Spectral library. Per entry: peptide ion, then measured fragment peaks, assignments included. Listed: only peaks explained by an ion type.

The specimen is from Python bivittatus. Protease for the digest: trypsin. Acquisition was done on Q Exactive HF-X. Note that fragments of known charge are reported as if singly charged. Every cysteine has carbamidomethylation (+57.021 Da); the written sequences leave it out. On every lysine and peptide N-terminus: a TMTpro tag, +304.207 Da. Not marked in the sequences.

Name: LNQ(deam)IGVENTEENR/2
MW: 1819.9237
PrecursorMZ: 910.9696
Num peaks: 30
158.092 1 y1-NH3
175.119 5 y1
272.135 2 y2-NH3
289.162 8 y2
305.214 4 cleaved tag
390.303 5 a1
418.204 4 y3
418.298 11 b1
532.342 4 b2
547.248 2 y4
633.388 1 a3
648.295 17 y5
661.382 5 b3
745.310 1 y6-NH3
762.338 3 y6
774.468 4 b4
831.489 3 b5
891.379 2 y7
901.963 2 parent-H2O 2+
930.558 3 b6
1047.469 5 y9
1059.603 3 b7
1160.549 7 y10
1173.643 4 b8
1271.580 2 y11-H2O
1289.596 3 y11
1386.610 2 y12-NH3
1403.637 11 y12
1532.775 2 b11
1820.929 100 parent
Match confidence: 90%
Other candidates: LNQIGVEN(deam)TEENR (5%)

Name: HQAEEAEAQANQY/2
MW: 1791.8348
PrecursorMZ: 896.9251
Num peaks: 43
172.108 2 int QA-CO
182.081 2 y1
183.076 5 int AE-H2O
186.087 4 int AN
200.103 10 int QA
201.087 6 int AE
243.109 13 int NQ
272.124 2 int AEA
292.129 14 y2-H2O
293.113 11 y2-NH3
305.214 2 cleaved tag
310.137 8 y2
312.119 3 int AEE-H2O
314.146 7 int QAN
330.130 2 int AEE
400.183 2 int AEAQ
407.153 6 y3-NH3
414.278 5 a1
424.178 5 y3
442.273 19 b1
476.744 2 b6-H2O 2+
478.190 3 y4-NH3
541.265 5 b7-H2O 2+
570.332 19 b2
641.369 20 b3
770.411 29 b4
871.460 3 a5
899.454 59 b5
942.496 3 a6
970.491 58 b6
1071.539 11 a7
1081.524 2 b7-H2O
1099.534 100 b7
1142.573 2 a8
1152.561 7 b8-H2O
1170.571 64 b8
1270.637 4 a9
1280.618 6 b9-H2O
1298.629 39 b9
1351.651 4 b10-H2O
1369.665 16 b10
1483.707 4 b11
1611.768 2 b12
Match confidence: 99%